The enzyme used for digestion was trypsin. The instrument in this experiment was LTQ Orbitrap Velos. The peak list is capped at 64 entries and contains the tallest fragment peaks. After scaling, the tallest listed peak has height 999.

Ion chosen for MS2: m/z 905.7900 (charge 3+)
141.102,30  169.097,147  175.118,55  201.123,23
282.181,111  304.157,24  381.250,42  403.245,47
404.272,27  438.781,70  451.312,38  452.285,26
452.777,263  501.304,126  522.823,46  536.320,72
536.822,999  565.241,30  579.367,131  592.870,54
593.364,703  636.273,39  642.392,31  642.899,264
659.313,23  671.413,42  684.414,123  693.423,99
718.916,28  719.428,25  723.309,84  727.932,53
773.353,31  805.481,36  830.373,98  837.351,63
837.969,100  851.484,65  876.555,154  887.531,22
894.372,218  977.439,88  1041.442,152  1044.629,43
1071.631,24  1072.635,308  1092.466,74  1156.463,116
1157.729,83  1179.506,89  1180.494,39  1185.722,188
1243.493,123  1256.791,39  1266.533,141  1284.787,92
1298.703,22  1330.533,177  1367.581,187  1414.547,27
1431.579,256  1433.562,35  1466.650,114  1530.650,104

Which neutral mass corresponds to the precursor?
The m/z less the proton mass (1.00728), all multiplied by 3, is 2714.348 Da.

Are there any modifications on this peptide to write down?
Yep: an iTRAQ 8-plex tag on the N-terminus and oxidation on M21.

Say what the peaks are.
175.118 -> y(1)+ +R | 304.157 -> y(2)+ +E | 565.241 -> y(4)+ +NM(+15.99) | 636.273 -> y(5)+ +A | 723.309 -> y(6)+ +S | 837.351 -> y(7)+ +N | 894.372 -> y(8)+ +G | 1041.442 -> y(9)+ +F | 1156.463 -> y(10)+ +D | 1243.493 -> y(11)+ +S | 1330.533 -> y(12)+ +S | 1431.579 -> y(13)+ +T | 1530.650 -> y(14)+ +V | 805.481 -> b(5)+ | 403.245 -> b(5)++ | 452.777 -> b(6)++ +V | 501.304 -> b(7)++ +P | 1072.635 -> b(8)+ +A | 536.822 -> b(8)++ | 1185.722 -> b(9)+ +I | 593.364 -> b(9)++ | 1284.787 -> b(10)+ +V | 642.899 -> b(10)++ | 693.423 -> b(11)++ +T | 837.969 -> b(14)++ +SSD | 659.313 -> y(6)-CH4SO+ | 773.353 -> y(7)-CH4SO+ | 830.373 -> y(8)-CH4SO+ | 977.439 -> y(9)-CH4SO+ | 1092.466 -> y(10)-CH4SO+ | 1179.506 -> y(11)-CH4SO+ | 1266.533 -> y(12)-CH4SO+ | 1367.581 -> y(13)-CH4SO+ | 1414.547 -> y(13)-NH3+ | 1466.650 -> y(14)-CH4SO+ | 887.531 -> b(6)-NH3+ | 684.414 -> b(11)-H2O++ | 727.932 -> b(12)-H2O++ | 1157.729 -> a(9)+ | 1256.791 -> a(10)+ | 141.102 -> internal PA-CO | 169.097 -> internal PA | 201.123 -> internal SL | 282.181 -> internal PAI | 381.250 -> internal VPAI

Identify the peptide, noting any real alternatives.
(+304.21)-RSLGSVPAIVTSSDFGNSANM(+15.99)ER
Probability correct: 99%